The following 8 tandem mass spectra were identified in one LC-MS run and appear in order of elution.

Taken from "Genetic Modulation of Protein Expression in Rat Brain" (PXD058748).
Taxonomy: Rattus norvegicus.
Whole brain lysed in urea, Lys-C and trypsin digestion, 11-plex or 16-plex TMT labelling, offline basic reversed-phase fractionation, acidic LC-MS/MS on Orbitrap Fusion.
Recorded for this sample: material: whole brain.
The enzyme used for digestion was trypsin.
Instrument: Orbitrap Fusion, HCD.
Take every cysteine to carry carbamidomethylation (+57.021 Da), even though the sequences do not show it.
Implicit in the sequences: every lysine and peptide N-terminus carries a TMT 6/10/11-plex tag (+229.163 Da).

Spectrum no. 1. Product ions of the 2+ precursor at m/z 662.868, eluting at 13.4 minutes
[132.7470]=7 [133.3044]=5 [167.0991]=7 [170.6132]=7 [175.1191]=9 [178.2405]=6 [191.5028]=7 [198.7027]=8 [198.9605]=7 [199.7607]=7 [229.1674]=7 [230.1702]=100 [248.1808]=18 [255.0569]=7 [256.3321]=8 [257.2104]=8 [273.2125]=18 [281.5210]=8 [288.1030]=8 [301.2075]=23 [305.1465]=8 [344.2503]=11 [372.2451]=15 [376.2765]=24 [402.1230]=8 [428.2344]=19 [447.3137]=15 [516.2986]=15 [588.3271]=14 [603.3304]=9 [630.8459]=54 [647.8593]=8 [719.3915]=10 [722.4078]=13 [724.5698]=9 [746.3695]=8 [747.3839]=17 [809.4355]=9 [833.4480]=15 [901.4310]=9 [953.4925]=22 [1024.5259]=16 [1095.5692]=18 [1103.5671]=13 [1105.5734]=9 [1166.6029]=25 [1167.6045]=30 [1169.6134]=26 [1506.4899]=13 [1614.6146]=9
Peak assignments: 376.2765 y1, 447.3137 y2, 722.4078 y5, 809.4355 y6, 953.4925 y8, 1024.5259 y9, 301.2075 b1, 372.2451 b2, 516.2986 b4, 603.3304 b5, 747.3839 b7, 273.2125 a1, 344.2503 a2, 719.3915 a7, 230.1702 intact tag
Match: AAGSSGSMAK
Confidence: 99%
Modified residues: only the fixed ones
Chemical formula: C49[13C]8H99N13[15N]2O18S

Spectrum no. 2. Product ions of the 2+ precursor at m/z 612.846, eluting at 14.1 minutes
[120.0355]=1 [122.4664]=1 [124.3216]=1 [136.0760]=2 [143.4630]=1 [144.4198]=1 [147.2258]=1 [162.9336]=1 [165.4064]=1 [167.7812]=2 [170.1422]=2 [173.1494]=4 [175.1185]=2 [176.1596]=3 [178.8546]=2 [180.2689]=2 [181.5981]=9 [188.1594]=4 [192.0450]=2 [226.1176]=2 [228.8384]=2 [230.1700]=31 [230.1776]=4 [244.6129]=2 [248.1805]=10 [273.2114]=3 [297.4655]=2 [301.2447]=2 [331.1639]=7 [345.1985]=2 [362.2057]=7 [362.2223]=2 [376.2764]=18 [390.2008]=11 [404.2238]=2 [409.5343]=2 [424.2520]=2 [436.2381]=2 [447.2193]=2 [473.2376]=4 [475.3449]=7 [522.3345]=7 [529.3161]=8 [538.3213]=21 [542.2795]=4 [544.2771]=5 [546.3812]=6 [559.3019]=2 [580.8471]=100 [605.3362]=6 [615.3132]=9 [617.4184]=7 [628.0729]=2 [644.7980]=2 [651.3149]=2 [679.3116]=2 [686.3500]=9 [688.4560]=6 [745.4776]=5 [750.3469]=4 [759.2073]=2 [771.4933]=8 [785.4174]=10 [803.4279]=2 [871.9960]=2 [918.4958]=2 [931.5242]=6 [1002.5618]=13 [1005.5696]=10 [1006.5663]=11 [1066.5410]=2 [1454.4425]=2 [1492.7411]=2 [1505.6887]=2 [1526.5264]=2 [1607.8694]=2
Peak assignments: 376.2764 y1, 475.3449 y2, 546.3812 y3, 617.4184 y4, 688.4560 y5, 390.2008 b1, 679.3116 b4, 750.3469 b5, 771.4933 y6-CH4SO, 473.2376 b2-CH4SO, 544.2771 b3-CH4SO, 615.3132 b4-CH4SO, 686.3500 b5-CH4SO, 785.4174 b6-CH4SO, 362.2057 a1, 651.3149 a4, 580.8471 precursor-CH4SO^2, 230.1700 intact tag
Match: CM[+15.9949]AAAVK
Confidence: 90%
Modified residues: oxidation on M2
Chemical formula: C46[13C]8H95N11[15N]2O14S2

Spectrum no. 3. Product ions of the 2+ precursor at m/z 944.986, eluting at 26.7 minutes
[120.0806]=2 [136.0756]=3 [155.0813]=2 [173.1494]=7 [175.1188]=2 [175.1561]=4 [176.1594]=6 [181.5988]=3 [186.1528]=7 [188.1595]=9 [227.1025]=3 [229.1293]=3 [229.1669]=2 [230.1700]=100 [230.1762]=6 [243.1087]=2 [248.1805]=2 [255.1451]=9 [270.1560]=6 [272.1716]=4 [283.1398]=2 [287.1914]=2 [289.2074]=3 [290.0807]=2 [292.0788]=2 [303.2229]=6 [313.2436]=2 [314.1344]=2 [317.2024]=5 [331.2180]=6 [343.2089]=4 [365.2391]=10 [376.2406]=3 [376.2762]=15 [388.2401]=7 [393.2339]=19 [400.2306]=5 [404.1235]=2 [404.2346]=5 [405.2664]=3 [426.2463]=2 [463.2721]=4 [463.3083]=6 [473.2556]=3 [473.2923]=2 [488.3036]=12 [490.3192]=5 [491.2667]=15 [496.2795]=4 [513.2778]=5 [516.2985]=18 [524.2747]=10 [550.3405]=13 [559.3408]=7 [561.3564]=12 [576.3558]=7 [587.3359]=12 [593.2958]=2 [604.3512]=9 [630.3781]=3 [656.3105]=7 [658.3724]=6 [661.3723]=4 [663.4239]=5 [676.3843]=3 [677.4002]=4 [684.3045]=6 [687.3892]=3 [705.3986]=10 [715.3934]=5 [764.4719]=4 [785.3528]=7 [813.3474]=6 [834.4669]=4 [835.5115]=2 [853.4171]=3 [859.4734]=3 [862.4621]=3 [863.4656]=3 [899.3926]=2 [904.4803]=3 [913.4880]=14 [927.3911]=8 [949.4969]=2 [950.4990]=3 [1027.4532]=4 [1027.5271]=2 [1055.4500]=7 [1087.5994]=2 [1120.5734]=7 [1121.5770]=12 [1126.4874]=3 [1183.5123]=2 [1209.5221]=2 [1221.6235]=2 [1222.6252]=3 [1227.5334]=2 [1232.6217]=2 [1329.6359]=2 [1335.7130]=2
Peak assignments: 175.1188 y1, 272.1716 y2, 343.2089 y3, 317.2024 b1, 404.2346 b2, 491.2667 b3, 604.3512 b4, 705.3986 b5, 859.4734 b7, 255.1451 y2-NH3, 426.2463 y4-CH4SO, 513.2778 y5-CH4SO, 853.4171 y9-CH4SO, 1120.5734 y12-CH4SO, 1221.6235 y13-CH4SO, 473.2556 b3-H2O, 687.3892 b5-H2O, 289.2074 a1, 376.2406 a2, 463.2721 a3, 576.3558 a4, 677.4002 a5, 230.1700 intact tag, 1222.6252 y13-CH4SO M+1
Match: SSSLTPGLGGPESM[+15.9949]APR
Confidence: 90%
Other possibilities: TGQAAGFSYTDANK (prob. 5%)
Another sequence also explains some of the peaks.
Modified residues: oxidation on M14
Chemical formula: C76[13C]4H134N21[15N]O28S
Further peaks fit a co-eluting peptide: YMCENQATISSK (2+, m/z 945.48): 376.2762 y1, 463.3083 y2, 524.2747 b2, 550.3405 y3, 663.4239 y4, 684.3045 b3, 764.4719 y5, 813.3474 b4, 835.5115 y6, 927.3911 b5, 1055.4500 b6, 1126.4874 b7, 1227.5334 b8

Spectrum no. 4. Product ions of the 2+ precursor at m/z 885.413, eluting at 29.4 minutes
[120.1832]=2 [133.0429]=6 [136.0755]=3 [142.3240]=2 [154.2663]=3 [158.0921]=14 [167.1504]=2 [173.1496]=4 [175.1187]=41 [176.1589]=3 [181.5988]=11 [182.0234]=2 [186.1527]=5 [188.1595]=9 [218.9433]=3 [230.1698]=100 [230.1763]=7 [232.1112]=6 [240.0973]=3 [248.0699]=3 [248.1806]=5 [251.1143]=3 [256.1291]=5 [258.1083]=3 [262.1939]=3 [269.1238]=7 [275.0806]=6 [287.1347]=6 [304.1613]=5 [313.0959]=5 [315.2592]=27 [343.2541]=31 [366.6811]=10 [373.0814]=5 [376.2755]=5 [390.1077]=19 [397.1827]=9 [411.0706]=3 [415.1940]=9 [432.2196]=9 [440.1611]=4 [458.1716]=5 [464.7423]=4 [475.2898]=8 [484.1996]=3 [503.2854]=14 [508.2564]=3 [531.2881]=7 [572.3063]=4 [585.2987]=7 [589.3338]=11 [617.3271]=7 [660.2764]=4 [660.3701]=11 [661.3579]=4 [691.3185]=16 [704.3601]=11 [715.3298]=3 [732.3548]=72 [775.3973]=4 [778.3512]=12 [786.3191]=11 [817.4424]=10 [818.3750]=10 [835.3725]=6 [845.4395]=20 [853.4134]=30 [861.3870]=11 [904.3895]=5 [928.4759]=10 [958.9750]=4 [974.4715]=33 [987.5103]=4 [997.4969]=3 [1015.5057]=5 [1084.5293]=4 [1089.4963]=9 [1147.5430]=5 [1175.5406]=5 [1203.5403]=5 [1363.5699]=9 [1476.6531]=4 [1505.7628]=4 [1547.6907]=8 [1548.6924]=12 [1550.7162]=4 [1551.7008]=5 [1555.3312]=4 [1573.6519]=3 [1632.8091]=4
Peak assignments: 175.1187 y1, 304.1613 y2, 432.2196 y3, 531.2881 y4, 691.3185 y5, 778.3512 y6, 343.2541 b1, 503.2854 b2, 617.3271 b3, 732.3548 b4, 845.4395 b5, 158.0921 y1-NH3, 287.1347 y2-NH3, 415.1940 y3-NH3, 861.3870 y7-CH4SO, 1089.4963 y9-CH4SO, 1203.5403 y10-CH4SO, 1363.5699 y11-CH4SO, 715.3298 b4-NH3, 928.4759 b6-CH4SO, 974.4715 b6-H2O, 1015.5057 b7-CH4SO, 1175.5406 b8-CH4SO, 315.2592 a1, 475.2898 a2, 589.3338 a3, 704.3601 a4, 817.4424 a5, 853.4134 precursor-CH4SO^2, 390.1077 int CND, 133.0429 immonium C(cam), 230.1698 intact tag
Match: LCNDLM[+15.9949]SCVQER
Confidence: 99%
Modified residues: oxidation on M6
Chemical formula: C67[13C]4H121N20[15N]O25S3

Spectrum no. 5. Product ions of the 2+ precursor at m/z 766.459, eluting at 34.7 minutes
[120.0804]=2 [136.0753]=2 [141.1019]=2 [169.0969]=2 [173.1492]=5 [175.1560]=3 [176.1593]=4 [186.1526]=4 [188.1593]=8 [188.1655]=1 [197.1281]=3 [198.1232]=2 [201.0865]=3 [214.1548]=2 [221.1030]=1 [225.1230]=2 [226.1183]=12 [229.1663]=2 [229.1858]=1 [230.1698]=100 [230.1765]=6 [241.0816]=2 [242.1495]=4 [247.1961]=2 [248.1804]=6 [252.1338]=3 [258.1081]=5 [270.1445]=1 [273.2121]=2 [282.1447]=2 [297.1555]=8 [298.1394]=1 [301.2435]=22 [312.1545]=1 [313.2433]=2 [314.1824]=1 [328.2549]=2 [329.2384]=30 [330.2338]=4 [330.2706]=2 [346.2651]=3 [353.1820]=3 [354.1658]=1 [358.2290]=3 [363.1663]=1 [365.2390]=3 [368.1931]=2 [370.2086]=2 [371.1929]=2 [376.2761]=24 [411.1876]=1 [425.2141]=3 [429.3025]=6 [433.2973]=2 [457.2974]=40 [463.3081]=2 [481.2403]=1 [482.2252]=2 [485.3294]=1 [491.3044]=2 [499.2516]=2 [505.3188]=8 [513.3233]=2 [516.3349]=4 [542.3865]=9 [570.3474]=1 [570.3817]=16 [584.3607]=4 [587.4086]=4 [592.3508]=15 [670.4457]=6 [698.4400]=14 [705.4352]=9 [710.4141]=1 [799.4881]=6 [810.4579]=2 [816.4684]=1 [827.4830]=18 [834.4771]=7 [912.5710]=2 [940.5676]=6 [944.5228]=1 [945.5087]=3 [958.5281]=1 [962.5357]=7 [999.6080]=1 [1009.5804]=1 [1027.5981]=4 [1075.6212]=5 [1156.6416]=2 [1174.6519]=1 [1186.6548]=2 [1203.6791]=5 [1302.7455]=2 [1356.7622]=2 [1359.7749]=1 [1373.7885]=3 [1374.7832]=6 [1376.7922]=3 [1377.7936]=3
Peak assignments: 376.2761 y1, 505.3188 y2, 592.3508 y3, 705.4352 y4, 834.4771 y5, 962.5357 y6, 1075.6212 y7, 1203.6791 y8, 329.2384 b1, 457.2974 b2, 570.3817 b3, 698.4400 b4, 827.4830 b5, 940.5676 b6, 1027.5981 b7, 1156.6416 b8, 816.4684 y5-H2O, 944.5228 y6-H2O, 945.5087 y6-NH3, 1186.6548 y8-NH3, 810.4579 b5-NH3, 1009.5804 b7-H2O, 301.2435 a1, 429.3025 a2, 542.3865 a3, 670.4457 a4, 799.4881 a5, 912.5710 a6, 999.6080 a7, 214.1548 int QL-CO, 242.1495 int QL, 258.1081 int QE, 353.1820 int LQE-H2O, 370.2086 int QLQ, 371.1929 int LQE, 499.2516 int QLQE, 230.1698 intact tag
Match: VQLQELSEK
Confidence: 99%
Modified residues: only the fixed ones
Chemical formula: C62[13C]8H120N14[15N]2O21

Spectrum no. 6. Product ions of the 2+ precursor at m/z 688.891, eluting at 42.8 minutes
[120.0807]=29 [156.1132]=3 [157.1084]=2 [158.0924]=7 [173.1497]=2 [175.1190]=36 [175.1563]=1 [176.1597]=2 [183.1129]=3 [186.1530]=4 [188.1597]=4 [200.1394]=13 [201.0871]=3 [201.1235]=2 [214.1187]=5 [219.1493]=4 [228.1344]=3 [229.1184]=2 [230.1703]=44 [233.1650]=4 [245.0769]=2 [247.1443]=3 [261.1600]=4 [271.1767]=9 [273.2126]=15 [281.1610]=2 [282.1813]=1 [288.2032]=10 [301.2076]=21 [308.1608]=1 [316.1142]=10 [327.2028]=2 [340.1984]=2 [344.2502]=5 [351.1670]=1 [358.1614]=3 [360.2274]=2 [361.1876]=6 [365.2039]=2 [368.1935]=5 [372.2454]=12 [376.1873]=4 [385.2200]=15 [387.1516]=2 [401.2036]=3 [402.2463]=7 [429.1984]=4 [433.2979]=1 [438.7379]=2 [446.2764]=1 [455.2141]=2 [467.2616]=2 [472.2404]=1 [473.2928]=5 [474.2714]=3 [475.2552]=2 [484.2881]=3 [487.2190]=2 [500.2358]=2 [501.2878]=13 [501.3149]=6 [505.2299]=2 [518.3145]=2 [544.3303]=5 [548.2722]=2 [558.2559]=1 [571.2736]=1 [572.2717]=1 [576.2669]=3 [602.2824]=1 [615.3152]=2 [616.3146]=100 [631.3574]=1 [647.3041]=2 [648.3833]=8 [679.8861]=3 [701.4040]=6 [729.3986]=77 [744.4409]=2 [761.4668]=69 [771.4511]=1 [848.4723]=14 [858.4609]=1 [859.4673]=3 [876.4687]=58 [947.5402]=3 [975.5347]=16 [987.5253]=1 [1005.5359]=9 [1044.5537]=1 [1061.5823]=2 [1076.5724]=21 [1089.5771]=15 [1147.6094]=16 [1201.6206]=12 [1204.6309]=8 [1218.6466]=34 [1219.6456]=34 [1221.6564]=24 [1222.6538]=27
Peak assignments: 175.1190 y1, 288.2032 y2, 402.2463 y3, 501.3149 y4, 648.3833 y5, 761.4668 y6, 1005.5359 y8, 1076.5724 y9, 301.2076 b1, 372.2454 b2, 501.2878 b3, 616.3146 b4, 729.3986 b5, 876.4687 b6, 975.5347 b7, 1089.5771 b8, 157.1084 y1-H2O, 158.0924 y1-NH3, 271.1767 y2-NH3, 385.2200 y3-NH3, 484.2881 y4-NH3, 631.3574 y5-NH3, 744.4409 y6-NH3, 859.4673 y7-NH3, 987.5253 y8-H2O, 858.4609 b6-H2O, 273.2126 a1, 344.2502 a2, 473.2928 a3, 701.4040 a5, 848.4723 a6, 947.5402 a7, 1061.5823 a8, 679.8861 precursor-H2O^2, 200.1394 int NI-CO, 201.0871 int AE, 201.1235 int DL-CO, 214.1187 int VN, 219.1493 int FV-CO, 228.1344 int NI, 229.1184 int DL, 233.1650 int LF-CO, 245.0769 int ED, 247.1443 int FV, 261.1600 int LF, 316.1142 int AED, 327.2028 int VNI, 358.1614 int EDL, 360.2274 int LFV, 361.1876 int FVN, 376.1873 int DLF, 429.1984 int AEDL, 474.2714 int LFVN, 475.2552 int DLFV, 505.2299 int EDLF, 120.0807 immonium F, 230.1703 intact tag
Match: AAEDLFVNIR
Confidence: 99%
Modified residues: only the fixed ones
Chemical formula: C59[13C]4H102N15[15N]O18

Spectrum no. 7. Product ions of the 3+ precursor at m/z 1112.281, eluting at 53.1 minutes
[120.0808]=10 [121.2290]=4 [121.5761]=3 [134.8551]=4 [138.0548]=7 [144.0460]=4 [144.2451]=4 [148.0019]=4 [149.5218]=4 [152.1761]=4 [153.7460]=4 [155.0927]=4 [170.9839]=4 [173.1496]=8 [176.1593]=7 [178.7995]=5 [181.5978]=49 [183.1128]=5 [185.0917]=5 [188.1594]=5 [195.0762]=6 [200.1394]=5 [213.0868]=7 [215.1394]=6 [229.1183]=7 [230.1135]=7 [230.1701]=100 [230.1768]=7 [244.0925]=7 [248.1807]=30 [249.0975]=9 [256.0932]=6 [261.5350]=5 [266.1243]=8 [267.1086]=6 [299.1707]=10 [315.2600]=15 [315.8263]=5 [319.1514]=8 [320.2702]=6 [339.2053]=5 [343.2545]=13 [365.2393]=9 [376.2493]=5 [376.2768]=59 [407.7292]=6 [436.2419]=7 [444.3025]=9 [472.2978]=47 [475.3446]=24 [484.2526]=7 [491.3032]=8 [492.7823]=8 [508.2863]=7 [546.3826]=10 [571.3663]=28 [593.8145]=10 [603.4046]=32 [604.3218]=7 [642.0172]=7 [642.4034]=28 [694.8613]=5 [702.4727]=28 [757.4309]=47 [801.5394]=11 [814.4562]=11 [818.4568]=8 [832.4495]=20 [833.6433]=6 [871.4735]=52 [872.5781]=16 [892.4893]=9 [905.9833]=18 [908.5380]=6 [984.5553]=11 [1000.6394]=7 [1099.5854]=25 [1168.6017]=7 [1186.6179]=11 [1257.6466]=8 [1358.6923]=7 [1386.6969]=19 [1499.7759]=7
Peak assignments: 376.2768 y1, 475.3446 y2, 546.3826 y3, 603.4046 y4, 702.4727 y5, 801.5394 y6, 872.5781 y7, 1000.6394 y8, 343.2545 b1, 472.2978 b2, 571.3663 b3, 642.4034 b4, 757.4309 b5, 814.4562 b6, 871.4735 b7, 984.5553 b8, 1099.5854 b9, 1186.6179 b10, 1257.6466 b11, 1386.6969 b12, 1499.7759 b13, 1168.6017 b10-H2O, 315.2600 a1, 444.3025 a2, 229.1183 int EV, 230.1135 int TQ, 244.0925 int ADG, 249.0975 int EH-H2O, 266.1243 int HQ, 267.1086 int EH, 299.1707 int QLG, 230.1701 intact tag
Match: LEVADGGLDSAELATQLGVEHQAVVGAVK
Confidence: 99%
Modified residues: only the fixed ones
Chemical formula: C140[13C]8H246N36[15N]2O48

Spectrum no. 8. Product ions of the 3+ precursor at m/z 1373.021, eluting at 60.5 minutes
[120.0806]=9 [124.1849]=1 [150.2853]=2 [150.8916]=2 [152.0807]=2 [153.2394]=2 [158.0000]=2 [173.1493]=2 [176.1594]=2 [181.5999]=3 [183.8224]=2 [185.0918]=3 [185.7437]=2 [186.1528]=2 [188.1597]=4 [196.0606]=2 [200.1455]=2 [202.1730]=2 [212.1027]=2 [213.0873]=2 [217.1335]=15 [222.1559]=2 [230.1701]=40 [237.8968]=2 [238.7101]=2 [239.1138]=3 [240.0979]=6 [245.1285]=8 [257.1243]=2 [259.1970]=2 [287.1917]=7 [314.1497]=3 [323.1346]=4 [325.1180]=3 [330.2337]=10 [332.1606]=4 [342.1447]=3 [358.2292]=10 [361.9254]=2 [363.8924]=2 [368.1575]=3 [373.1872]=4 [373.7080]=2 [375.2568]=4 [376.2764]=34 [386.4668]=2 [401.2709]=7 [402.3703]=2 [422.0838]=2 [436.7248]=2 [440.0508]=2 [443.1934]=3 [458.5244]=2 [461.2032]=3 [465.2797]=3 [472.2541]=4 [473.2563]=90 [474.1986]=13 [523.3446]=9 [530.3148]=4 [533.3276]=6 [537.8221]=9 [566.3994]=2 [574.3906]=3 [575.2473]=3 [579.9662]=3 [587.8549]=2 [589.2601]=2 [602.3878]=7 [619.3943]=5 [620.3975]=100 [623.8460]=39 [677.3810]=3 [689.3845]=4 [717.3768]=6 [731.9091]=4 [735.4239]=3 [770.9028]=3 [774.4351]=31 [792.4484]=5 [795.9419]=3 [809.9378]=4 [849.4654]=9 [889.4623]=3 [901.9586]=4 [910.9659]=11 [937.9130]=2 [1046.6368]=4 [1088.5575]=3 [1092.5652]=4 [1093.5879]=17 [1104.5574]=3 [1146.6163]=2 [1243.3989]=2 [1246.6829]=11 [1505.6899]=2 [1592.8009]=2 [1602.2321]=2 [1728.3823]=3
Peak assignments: 376.2764 y1, 523.3446 y2, 620.3975 y3, 735.4239 y4, 792.4484 y5, 849.4654 y6, 1093.5879 y8, 287.1917 b1, 358.2292 b2, 473.2563 b3, 717.3768 b5, 537.8221 b6^2, 1246.6829 b8, 623.8460 b8^2, 809.9378 b11^2, 910.9659 b13^2, 602.3878 y3-H2O, 774.4351 y5-H2O, 901.9586 b13-H2O^2, 259.1970 a1, 330.2337 a2, 689.3845 a5, 185.0918 int DP-CO, 213.0873 int DP, 217.1335 int PF-CO, 245.1285 int PF, 257.1243 int QQ, 314.1497 int PFS-H2O, 332.1606 int PFS, 373.1872 int PFQ, 461.2032 int PFSE, 474.1986 int PFGGD, 530.3148 int KGD, 575.2473 int PFQSD, 589.2601 int PFSEQ, 677.3810 int FKGD, 120.0806 immonium F, 230.1701 intact tag
Match: GADPFKGDPFQSDPFSEQQTAVTDPFGGDPFK
Confidence: 90%
Modified residues: only the fixed ones
Chemical formula: C179[13C]12H277N40[15N]3O58